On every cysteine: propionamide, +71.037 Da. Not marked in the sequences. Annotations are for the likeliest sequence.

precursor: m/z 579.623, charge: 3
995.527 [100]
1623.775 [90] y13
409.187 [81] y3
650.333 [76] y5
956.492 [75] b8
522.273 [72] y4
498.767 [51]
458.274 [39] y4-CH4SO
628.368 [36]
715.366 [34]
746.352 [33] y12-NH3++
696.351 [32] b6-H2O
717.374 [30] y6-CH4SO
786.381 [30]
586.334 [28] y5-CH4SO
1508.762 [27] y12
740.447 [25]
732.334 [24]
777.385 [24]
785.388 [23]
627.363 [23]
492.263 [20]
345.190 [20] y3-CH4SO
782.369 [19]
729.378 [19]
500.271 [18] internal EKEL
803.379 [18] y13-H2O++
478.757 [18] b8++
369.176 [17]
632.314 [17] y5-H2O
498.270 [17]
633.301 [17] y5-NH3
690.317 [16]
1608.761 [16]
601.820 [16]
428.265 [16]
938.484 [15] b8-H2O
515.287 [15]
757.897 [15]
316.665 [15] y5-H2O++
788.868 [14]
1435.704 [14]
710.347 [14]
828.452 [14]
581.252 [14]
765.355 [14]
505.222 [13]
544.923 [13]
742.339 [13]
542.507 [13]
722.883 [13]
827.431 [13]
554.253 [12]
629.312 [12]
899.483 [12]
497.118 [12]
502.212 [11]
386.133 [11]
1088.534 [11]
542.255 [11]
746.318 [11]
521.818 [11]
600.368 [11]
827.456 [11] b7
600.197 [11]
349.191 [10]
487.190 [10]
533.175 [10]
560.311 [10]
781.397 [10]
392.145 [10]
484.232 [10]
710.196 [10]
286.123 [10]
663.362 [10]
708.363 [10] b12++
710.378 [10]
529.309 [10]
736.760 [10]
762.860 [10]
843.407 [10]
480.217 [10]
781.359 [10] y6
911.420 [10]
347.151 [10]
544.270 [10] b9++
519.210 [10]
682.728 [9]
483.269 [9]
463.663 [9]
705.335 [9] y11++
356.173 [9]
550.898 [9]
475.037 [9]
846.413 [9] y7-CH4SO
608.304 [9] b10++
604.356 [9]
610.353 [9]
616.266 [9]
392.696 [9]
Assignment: LDVEKELEMQISM[Oxidation]R (99%)
Chemical formula: C72H125N19O26S2 | Theoretical neutral mass: 1735.8485 Da | Explained intensity: 41% | Measured neutral mass: 1735.847 Da | Stretches of unproven order: E4-L7, M13-R14

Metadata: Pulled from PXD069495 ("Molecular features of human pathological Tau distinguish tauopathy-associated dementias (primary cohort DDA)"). The sample under study is from Homo sapiens. Recorded for this sample: material: cerebral cortex; clinical group: chronic traumatic encephalopathy; extract: sarkosyl-insoluble fraction. Protease: trypsin. MS instrument: timsTOF Pro.